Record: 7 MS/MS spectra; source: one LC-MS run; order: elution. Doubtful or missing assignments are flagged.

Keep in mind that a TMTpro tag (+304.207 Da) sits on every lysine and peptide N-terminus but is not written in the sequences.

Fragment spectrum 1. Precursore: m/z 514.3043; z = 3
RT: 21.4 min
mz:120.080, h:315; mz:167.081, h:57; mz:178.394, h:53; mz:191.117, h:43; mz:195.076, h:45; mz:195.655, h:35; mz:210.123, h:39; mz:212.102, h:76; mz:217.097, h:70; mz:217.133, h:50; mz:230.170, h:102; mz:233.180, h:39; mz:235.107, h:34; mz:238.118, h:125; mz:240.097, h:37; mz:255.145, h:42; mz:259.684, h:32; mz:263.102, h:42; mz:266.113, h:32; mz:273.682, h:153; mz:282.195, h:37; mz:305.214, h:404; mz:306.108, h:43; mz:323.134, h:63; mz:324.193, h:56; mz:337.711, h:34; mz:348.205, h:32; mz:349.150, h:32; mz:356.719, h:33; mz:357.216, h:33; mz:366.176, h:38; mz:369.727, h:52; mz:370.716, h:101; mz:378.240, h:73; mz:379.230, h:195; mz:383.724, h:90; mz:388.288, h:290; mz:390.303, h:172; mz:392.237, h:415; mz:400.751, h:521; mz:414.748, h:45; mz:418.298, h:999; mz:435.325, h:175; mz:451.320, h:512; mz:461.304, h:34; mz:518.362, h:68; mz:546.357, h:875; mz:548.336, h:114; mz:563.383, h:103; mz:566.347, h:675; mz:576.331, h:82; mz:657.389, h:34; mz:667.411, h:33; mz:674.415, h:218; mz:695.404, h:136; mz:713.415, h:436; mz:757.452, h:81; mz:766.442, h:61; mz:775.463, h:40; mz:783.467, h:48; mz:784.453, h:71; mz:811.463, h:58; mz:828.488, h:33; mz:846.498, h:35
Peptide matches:
  LQQT(-18.01)AFDK	0.85
  something unlisted	0.15
Calculated mass: 1539.8906 Da
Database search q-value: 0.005
Observed mass: 1539.891 Da
Ion assignments:
mz:120.080, h:315, label:immonium F; mz:167.081, h:57, label:none; mz:178.394, h:53, label:none; mz:191.117, h:43, label:none; mz:195.076, h:45, label:none; mz:195.655, h:35, label:none; mz:210.123, h:39, label:none; mz:212.102, h:76, label:internal QT(-18.01); mz:217.097, h:70, label:none; mz:217.133, h:50, label:none; mz:230.170, h:102, label:none; mz:233.180, h:39, label:none; mz:235.107, h:34, label:internal FD-CO; mz:238.118, h:125, label:none; mz:240.097, h:37, label:none; mz:255.145, h:42, label:none; mz:259.684, h:32, label:none; mz:263.102, h:42, label:internal FD; mz:266.113, h:32, label:none; mz:273.682, h:153, label:none; mz:282.195, h:37, label:none; mz:305.214, h:404, label:whole tag; mz:306.108, h:43, label:none; mz:323.134, h:63, label:none; mz:324.193, h:56, label:none; mz:337.711, h:34, label:none; mz:348.205, h:32, label:y3-H2O^2; mz:349.150, h:32, label:none; mz:356.719, h:33, label:none; mz:357.216, h:33, label:none; mz:366.176, h:38, label:none; mz:369.727, h:52, label:none; mz:370.716, h:101, label:none; mz:378.240, h:73, label:none; mz:379.230, h:195, label:none; mz:383.724, h:90, label:y4-H2O^2; mz:388.288, h:290, label:none; mz:390.303, h:172, label:a1; mz:392.237, h:415, label:none; mz:400.751, h:521, label:none; mz:414.748, h:45, label:none; mz:418.298, h:999, label:b1; mz:435.325, h:175, label:none; mz:451.320, h:512, label:y1; mz:461.304, h:34, label:none; mz:518.362, h:68, label:a2; mz:546.357, h:875, label:b2; mz:548.336, h:114, label:y2-H2O; mz:563.383, h:103, label:none; mz:566.347, h:675, label:y2; mz:576.331, h:82, label:none; mz:657.389, h:34, label:b3-NH3; mz:667.411, h:33, label:none; mz:674.415, h:218, label:b3; mz:695.404, h:136, label:y3-H2O; mz:713.415, h:436, label:y3; mz:757.452, h:81, label:b4; mz:766.442, h:61, label:y4-H2O; mz:775.463, h:40, label:none; mz:783.467, h:48, label:none; mz:784.453, h:71, label:y4; mz:811.463, h:58, label:b5-NH3; mz:828.488, h:33, label:b5; mz:846.498, h:35, label:none

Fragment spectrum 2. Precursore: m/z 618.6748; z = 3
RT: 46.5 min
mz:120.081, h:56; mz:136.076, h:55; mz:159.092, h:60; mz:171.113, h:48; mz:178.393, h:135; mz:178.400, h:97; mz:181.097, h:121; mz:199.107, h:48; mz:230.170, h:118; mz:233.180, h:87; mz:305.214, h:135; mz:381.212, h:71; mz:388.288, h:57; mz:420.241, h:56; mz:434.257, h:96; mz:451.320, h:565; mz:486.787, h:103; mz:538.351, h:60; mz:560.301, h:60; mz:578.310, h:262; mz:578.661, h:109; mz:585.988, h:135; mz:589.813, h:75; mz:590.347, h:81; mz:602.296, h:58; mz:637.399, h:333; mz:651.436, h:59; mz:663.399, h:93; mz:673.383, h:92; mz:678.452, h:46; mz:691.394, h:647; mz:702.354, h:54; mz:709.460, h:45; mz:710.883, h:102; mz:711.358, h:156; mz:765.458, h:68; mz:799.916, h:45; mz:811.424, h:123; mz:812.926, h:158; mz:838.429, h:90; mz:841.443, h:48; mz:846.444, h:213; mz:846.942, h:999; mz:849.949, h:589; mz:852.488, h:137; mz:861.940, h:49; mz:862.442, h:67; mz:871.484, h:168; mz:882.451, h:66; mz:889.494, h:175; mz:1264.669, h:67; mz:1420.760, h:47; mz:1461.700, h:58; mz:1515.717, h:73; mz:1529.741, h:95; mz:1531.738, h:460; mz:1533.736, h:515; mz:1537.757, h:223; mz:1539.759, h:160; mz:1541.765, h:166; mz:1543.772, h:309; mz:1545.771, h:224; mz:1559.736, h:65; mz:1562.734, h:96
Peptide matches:
  EGVYEAVESLK + a sodium ion in place of a proton (+21.982 Da) (site open)	0.25
  something unlisted	0.75
Observed mass: 1853.003 Da
Ion assignments:
mz:120.081, h:56, label:none; mz:136.076, h:55, label:immonium Y; mz:159.092, h:60, label:none; mz:171.113, h:48, label:none; mz:178.393, h:135, label:none; mz:178.400, h:97, label:none; mz:181.097, h:121, label:none; mz:199.107, h:48, label:none; mz:230.170, h:118, label:none; mz:233.180, h:87, label:none; mz:305.214, h:135, label:whole tag; mz:381.212, h:71, label:none; mz:388.288, h:57, label:none; mz:420.241, h:56, label:none; mz:434.257, h:96, label:b1; mz:451.320, h:565, label:y1; mz:486.787, h:103, label:y6^2; mz:538.351, h:60, label:none; mz:560.301, h:60, label:none; mz:578.310, h:262, label:none; mz:578.661, h:109, label:none; mz:585.988, h:135, label:none; mz:589.813, h:75, label:none; mz:590.347, h:81, label:b3; mz:602.296, h:58, label:none; mz:637.399, h:333, label:none; mz:651.436, h:59, label:y3; mz:663.399, h:93, label:none; mz:673.383, h:92, label:none; mz:678.452, h:46, label:none; mz:691.394, h:647, label:none; mz:702.354, h:54, label:none; mz:709.460, h:45, label:none; mz:710.883, h:102, label:y10^2; mz:711.358, h:156, label:none; mz:765.458, h:68, label:none; mz:799.916, h:45, label:none; mz:811.424, h:123, label:none; mz:812.926, h:158, label:none; mz:838.429, h:90, label:none; mz:841.443, h:48, label:none; mz:846.444, h:213, label:none; mz:846.942, h:999, label:none; mz:849.949, h:589, label:none; mz:852.488, h:137, label:none; mz:861.940, h:49, label:none; mz:862.442, h:67, label:none; mz:871.484, h:168, label:none; mz:882.451, h:66, label:b5; mz:889.494, h:175, label:none; mz:1264.669, h:67, label:y8; mz:1420.760, h:47, label:y10; mz:1461.700, h:58, label:none; mz:1515.717, h:73, label:none; mz:1529.741, h:95, label:none; mz:1531.738, h:460, label:none; mz:1533.736, h:515, label:none; mz:1537.757, h:223, label:none; mz:1539.759, h:160, label:none; mz:1541.765, h:166, label:none; mz:1543.772, h:309, label:none; mz:1545.771, h:224, label:none; mz:1559.736, h:65, label:none; mz:1562.734, h:96, label:none

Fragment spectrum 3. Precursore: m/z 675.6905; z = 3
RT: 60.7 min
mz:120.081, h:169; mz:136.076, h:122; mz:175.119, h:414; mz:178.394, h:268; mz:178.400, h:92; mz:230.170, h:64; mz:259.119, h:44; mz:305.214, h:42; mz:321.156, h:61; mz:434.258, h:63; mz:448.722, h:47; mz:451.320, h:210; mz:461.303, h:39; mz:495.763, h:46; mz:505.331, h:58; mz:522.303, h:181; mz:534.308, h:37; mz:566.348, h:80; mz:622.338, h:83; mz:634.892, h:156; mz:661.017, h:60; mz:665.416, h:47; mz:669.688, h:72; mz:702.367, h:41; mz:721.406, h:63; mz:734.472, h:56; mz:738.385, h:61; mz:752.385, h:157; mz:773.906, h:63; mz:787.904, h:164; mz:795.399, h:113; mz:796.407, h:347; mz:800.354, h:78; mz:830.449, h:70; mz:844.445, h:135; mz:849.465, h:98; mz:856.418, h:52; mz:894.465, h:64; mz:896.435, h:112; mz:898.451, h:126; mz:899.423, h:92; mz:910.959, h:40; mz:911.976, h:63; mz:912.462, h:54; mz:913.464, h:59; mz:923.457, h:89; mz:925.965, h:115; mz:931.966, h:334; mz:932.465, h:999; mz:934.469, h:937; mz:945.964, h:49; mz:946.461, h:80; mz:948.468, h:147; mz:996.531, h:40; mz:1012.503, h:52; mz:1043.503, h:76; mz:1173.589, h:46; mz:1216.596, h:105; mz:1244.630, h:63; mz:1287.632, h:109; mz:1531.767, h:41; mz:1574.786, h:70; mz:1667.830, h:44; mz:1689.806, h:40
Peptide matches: none found
Observed mass: 2024.050 Da

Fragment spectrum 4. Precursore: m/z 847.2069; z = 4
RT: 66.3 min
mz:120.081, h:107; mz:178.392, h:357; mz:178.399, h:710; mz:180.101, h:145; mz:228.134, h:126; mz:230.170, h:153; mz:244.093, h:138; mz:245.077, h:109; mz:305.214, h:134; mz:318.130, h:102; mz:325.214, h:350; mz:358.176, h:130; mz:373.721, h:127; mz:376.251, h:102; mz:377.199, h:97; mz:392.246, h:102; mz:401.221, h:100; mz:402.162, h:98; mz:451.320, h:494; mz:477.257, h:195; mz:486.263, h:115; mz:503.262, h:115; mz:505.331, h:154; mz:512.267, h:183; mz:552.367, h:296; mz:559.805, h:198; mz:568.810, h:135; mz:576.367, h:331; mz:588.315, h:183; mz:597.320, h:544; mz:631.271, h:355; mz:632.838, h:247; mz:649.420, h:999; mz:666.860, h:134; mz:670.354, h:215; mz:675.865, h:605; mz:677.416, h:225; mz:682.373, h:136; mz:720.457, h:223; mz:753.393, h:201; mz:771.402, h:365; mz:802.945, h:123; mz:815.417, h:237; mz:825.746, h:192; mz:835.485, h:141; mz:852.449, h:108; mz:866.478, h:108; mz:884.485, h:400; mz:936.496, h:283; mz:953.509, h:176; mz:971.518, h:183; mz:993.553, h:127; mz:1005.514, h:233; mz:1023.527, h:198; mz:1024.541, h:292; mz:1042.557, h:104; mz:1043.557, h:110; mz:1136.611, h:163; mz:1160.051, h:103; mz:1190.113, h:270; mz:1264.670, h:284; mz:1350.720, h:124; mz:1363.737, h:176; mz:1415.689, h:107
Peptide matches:
  SLATSGDSLGAVQLLTTDPPYSADAPTK selected as M+1	0.99
Calculated mass: 3383.7957 Da
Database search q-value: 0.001
Observed mass: 3384.798 Da (M+1 peak)
Ion assignments:
mz:120.081, h:107, label:none; mz:178.392, h:357, label:none; mz:178.399, h:710, label:none; mz:180.101, h:145, label:none; mz:228.134, h:126, label:internal VQ; mz:230.170, h:153, label:none; mz:244.093, h:138, label:none; mz:245.077, h:109, label:none; mz:305.214, h:134, label:whole tag; mz:318.130, h:102, label:internal TTD; mz:325.214, h:350, label:y3^2; mz:358.176, h:130, label:internal PPY; mz:373.721, h:127, label:none; mz:376.251, h:102, label:none; mz:377.199, h:97, label:none; mz:392.246, h:102, label:b1; mz:401.221, h:100, label:none; mz:402.162, h:98, label:none; mz:451.320, h:494, label:y1; mz:477.257, h:195, label:none; mz:486.263, h:115, label:none; mz:503.262, h:115, label:none; mz:505.331, h:154, label:b2; mz:512.267, h:183, label:none; mz:552.367, h:296, label:y2; mz:559.805, h:198, label:none; mz:568.810, h:135, label:none; mz:576.367, h:331, label:b3; mz:588.315, h:183, label:none; mz:597.320, h:544, label:none; mz:631.271, h:355, label:internal PPYSAD; mz:632.838, h:247, label:none; mz:649.420, h:999, label:y3; mz:666.860, h:134, label:y10-H2O^2; mz:670.354, h:215, label:none; mz:675.865, h:605, label:y10^2; mz:677.416, h:225, label:b4; mz:682.373, h:136, label:none; mz:720.457, h:223, label:y4; mz:753.393, h:201, label:none; mz:771.402, h:365, label:none; mz:802.945, h:123, label:none; mz:815.417, h:237, label:none; mz:825.746, h:192, label:none; mz:835.485, h:141, label:y5; mz:852.449, h:108, label:none; mz:866.478, h:108, label:none; mz:884.485, h:400, label:none; mz:936.496, h:283, label:b7; mz:953.509, h:176, label:none; mz:971.518, h:183, label:none; mz:993.553, h:127, label:y7; mz:1005.514, h:233, label:b8-H2O; mz:1023.527, h:198, label:b8; mz:1024.541, h:292, label:none; mz:1042.557, h:104, label:none; mz:1043.557, h:110, label:none; mz:1136.611, h:163, label:b9; mz:1160.051, h:103, label:none; mz:1190.113, h:270, label:none; mz:1264.670, h:284, label:b11; mz:1350.720, h:124, label:y10; mz:1363.737, h:176, label:b12; mz:1415.689, h:107, label:none

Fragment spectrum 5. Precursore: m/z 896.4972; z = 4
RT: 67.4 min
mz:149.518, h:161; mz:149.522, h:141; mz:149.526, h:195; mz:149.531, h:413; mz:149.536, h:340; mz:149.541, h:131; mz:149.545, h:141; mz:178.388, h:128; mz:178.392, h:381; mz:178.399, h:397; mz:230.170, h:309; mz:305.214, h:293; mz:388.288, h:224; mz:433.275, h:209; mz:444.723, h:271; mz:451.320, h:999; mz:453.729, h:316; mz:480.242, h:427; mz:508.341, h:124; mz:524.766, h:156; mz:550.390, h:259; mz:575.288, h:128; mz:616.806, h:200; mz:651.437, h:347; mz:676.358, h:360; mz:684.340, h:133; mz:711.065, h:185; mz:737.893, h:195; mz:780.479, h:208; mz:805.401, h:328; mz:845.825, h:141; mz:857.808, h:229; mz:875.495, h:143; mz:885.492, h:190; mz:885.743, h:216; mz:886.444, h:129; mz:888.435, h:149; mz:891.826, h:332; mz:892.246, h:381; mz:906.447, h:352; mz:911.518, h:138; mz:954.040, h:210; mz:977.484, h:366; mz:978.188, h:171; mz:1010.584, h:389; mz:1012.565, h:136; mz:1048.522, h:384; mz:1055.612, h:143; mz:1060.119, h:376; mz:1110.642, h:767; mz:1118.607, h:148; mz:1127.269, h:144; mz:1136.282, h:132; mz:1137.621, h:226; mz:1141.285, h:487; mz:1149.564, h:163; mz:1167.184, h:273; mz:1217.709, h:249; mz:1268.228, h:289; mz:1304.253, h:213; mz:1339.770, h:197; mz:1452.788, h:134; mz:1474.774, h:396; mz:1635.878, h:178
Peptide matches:
  QQDETAATTITVIKPTLETMETVK, carrying a sodium ion in place of a proton (+21.982 Da) at an undetermined site	0.90
Observed mass: 3581.960 Da
Ion assignments:
mz:149.518, h:161, label:none; mz:149.522, h:141, label:none; mz:149.526, h:195, label:none; mz:149.531, h:413, label:none; mz:149.536, h:340, label:none; mz:149.541, h:131, label:none; mz:149.545, h:141, label:none; mz:178.388, h:128, label:none; mz:178.392, h:381, label:none; mz:178.399, h:397, label:none; mz:230.170, h:309, label:none; mz:305.214, h:293, label:whole tag; mz:388.288, h:224, label:none; mz:433.275, h:209, label:b1; mz:444.723, h:271, label:none; mz:451.320, h:999, label:y1; mz:453.729, h:316, label:none; mz:480.242, h:427, label:none; mz:508.341, h:124, label:none; mz:524.766, h:156, label:none; mz:550.390, h:259, label:y2; mz:575.288, h:128, label:none; mz:616.806, h:200, label:none; mz:651.437, h:347, label:y3; mz:676.358, h:360, label:b3; mz:684.340, h:133, label:none; mz:711.065, h:185, label:none; mz:737.893, h:195, label:y10^2; mz:780.479, h:208, label:y4; mz:805.401, h:328, label:b4; mz:845.825, h:141, label:y17^3; mz:857.808, h:229, label:none; mz:875.495, h:143, label:none; mz:885.492, h:190, label:none; mz:885.743, h:216, label:none; mz:886.444, h:129, label:none; mz:888.435, h:149, label:b5-H2O; mz:891.826, h:332, label:none; mz:892.246, h:381, label:precursor-NH3^4; mz:906.447, h:352, label:b5; mz:911.518, h:138, label:y5; mz:954.040, h:210, label:y11^2; mz:977.484, h:366, label:b6; mz:978.188, h:171, label:none; mz:1010.584, h:389, label:y12^2; mz:1012.565, h:136, label:y6; mz:1048.522, h:384, label:b7; mz:1055.612, h:143, label:none; mz:1060.119, h:376, label:y13^2; mz:1110.642, h:767, label:y14^2; mz:1118.607, h:148, label:none; mz:1127.269, h:144, label:none; mz:1136.282, h:132, label:none; mz:1137.621, h:226, label:none; mz:1141.285, h:487, label:none; mz:1149.564, h:163, label:b8; mz:1167.184, h:273, label:y15^2; mz:1217.709, h:249, label:y16^2; mz:1268.228, h:289, label:y17^2; mz:1304.253, h:213, label:none; mz:1339.770, h:197, label:none; mz:1452.788, h:134, label:none; mz:1474.774, h:396, label:y10; mz:1635.878, h:178, label:none

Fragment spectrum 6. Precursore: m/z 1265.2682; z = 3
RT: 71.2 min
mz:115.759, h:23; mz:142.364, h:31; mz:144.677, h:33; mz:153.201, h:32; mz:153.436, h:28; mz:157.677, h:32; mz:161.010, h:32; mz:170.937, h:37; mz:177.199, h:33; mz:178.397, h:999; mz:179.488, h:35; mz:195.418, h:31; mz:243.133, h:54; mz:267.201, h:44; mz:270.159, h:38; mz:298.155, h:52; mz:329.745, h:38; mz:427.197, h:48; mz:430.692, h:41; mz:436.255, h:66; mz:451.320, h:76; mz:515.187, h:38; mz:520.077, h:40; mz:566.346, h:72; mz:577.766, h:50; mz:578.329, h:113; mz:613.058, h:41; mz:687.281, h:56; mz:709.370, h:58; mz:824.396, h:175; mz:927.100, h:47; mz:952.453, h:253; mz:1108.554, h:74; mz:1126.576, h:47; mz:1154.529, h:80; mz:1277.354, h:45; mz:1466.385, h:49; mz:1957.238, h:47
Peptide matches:
  MAAMDQW(+15.99)LEMEIGITGGEEDGVNNENADK selected as M+2	0.90
Calculated mass: 3790.7621 Da
Observed mass: 3792.783 Da (M+2 peak)
Ion assignments:
mz:115.759, h:23, label:none; mz:142.364, h:31, label:none; mz:144.677, h:33, label:none; mz:153.201, h:32, label:none; mz:153.436, h:28, label:none; mz:157.677, h:32, label:none; mz:161.010, h:32, label:none; mz:170.937, h:37, label:none; mz:177.199, h:33, label:none; mz:178.397, h:999, label:none; mz:179.488, h:35, label:none; mz:195.418, h:31, label:none; mz:243.133, h:54, label:none; mz:267.201, h:44, label:none; mz:270.159, h:38, label:none; mz:298.155, h:52, label:none; mz:329.745, h:38, label:none; mz:427.197, h:48, label:none; mz:430.692, h:41, label:none; mz:436.255, h:66, label:b1; mz:451.320, h:76, label:y1; mz:515.187, h:38, label:none; mz:520.077, h:40, label:none; mz:566.346, h:72, label:y2; mz:577.766, h:50, label:none; mz:578.329, h:113, label:b3; mz:613.058, h:41, label:none; mz:687.281, h:56, label:none; mz:709.370, h:58, label:b4; mz:824.396, h:175, label:b5; mz:927.100, h:47, label:none; mz:952.453, h:253, label:b6; mz:1108.554, h:74, label:y7; mz:1126.576, h:47, label:none; mz:1154.529, h:80, label:b7; mz:1277.354, h:45, label:none; mz:1466.385, h:49, label:none; mz:1957.238, h:47, label:none

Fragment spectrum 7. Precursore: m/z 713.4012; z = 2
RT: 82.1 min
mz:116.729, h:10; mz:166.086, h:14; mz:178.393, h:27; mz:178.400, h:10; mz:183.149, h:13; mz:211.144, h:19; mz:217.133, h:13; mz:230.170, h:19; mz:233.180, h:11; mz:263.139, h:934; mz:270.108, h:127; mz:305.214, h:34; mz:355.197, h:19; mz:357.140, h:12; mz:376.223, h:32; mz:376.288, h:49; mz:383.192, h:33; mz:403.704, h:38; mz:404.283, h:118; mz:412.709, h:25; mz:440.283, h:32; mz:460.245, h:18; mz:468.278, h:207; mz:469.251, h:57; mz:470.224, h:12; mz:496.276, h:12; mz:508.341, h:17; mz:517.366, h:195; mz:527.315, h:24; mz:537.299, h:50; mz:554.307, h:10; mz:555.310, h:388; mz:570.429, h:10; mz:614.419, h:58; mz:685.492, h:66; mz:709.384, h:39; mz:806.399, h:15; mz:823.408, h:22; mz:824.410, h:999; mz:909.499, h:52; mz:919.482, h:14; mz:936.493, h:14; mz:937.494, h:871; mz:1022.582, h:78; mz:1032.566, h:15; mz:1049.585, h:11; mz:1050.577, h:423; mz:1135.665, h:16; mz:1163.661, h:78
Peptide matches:
  YSPGDLIIPF	0.99
Calculated mass: 1424.7876 Da
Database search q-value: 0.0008
Observed mass: 1424.788 Da
Ion assignments:
mz:116.729, h:10, label:none; mz:166.086, h:14, label:y1; mz:178.393, h:27, label:none; mz:178.400, h:10, label:none; mz:183.149, h:13, label:internal IP-CO; mz:211.144, h:19, label:internal IP; mz:217.133, h:13, label:none; mz:230.170, h:19, label:none; mz:233.180, h:11, label:none; mz:263.139, h:934, label:y2; mz:270.108, h:127, label:internal PGD; mz:305.214, h:34, label:whole tag; mz:355.197, h:19, label:none; mz:357.140, h:12, label:internal SPGD; mz:376.223, h:32, label:y3; mz:376.288, h:49, label:none; mz:383.192, h:33, label:internal PGDL; mz:403.704, h:38, label:none; mz:404.283, h:118, label:none; mz:412.709, h:25, label:none; mz:440.283, h:32, label:a1; mz:460.245, h:18, label:none; mz:468.278, h:207, label:b1; mz:469.251, h:57, label:none; mz:470.224, h:12, label:none; mz:496.276, h:12, label:internal PGDLI; mz:508.341, h:17, label:none; mz:517.366, h:195, label:none; mz:527.315, h:24, label:a2; mz:537.299, h:50, label:b2-H2O; mz:554.307, h:10, label:none; mz:555.310, h:388, label:b2; mz:570.429, h:10, label:none; mz:614.419, h:58, label:none; mz:685.492, h:66, label:none; mz:709.384, h:39, label:b4; mz:806.399, h:15, label:b5-H2O; mz:823.408, h:22, label:none; mz:824.410, h:999, label:b5; mz:909.499, h:52, label:a6; mz:919.482, h:14, label:b6-H2O; mz:936.493, h:14, label:none; mz:937.494, h:871, label:b6; mz:1022.582, h:78, label:a7; mz:1032.566, h:15, label:b7-H2O; mz:1049.585, h:11, label:none; mz:1050.577, h:423, label:b7; mz:1135.665, h:16, label:a8; mz:1163.661, h:78, label:b8

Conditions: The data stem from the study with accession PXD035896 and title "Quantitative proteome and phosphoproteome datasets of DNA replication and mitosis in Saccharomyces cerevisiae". Sample from Saccharomyces cerevisiae. Cells harvested by centrifugation, rinsed with 20% TCA, digested, TMT-labelled and multiplexed; proteome and phosphopeptide-enriched fractions analysed on Orbitrap Fusion Lumos and Orbitrap Eclipse. The sample: strain: W303; material: cells; genotype: wild type; medium: YEPD (yeast extract, peptone, glucose); method: TMT isobaric labelling. The protease here was trypsin. These are HCD spectra.